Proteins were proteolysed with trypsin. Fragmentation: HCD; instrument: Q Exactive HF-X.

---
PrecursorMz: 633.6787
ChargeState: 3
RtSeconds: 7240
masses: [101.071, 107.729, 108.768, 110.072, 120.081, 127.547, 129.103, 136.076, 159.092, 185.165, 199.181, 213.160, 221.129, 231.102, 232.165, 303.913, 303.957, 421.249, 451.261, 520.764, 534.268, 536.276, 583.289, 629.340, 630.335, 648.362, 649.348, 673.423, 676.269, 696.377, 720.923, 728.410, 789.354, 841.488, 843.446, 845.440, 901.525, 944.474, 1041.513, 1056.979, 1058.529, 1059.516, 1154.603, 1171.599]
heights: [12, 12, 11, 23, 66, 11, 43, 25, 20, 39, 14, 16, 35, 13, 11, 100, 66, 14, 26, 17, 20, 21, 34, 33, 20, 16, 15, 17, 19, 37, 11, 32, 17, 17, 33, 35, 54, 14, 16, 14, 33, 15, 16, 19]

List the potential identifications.
KVTNWVLNTFLC(+57.02)YLK
Reliability: 0.99

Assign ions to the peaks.
120.081 Imm-F, 129.103 y1-H2O+, 136.076 Imm-Y, 159.092 Imm-W, 421.249 b7++, 520.764 y8-H2O++, 583.289 y4+, 629.340 b5+, 696.377 y5+, 728.410 b6+, 841.488 b7+, 843.446 y6+, 944.474 y7+, 1041.513 y8-NH3+, 1058.529 y8+, 1154.603 y9-NH3+, 1171.599 y9+

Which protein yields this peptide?
Glutamyl-tRNA(Gln) amidotransferase subunit B, mitochondrial (Gatb, Q99JT1), residues 421 to 435.

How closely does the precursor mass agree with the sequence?
Error in ppm: +1.0 (calculated m/z 633.6781).

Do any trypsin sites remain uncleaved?
Yes, 1: after K1.

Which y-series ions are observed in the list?
y4, y5, y6, y7, y8 and y9.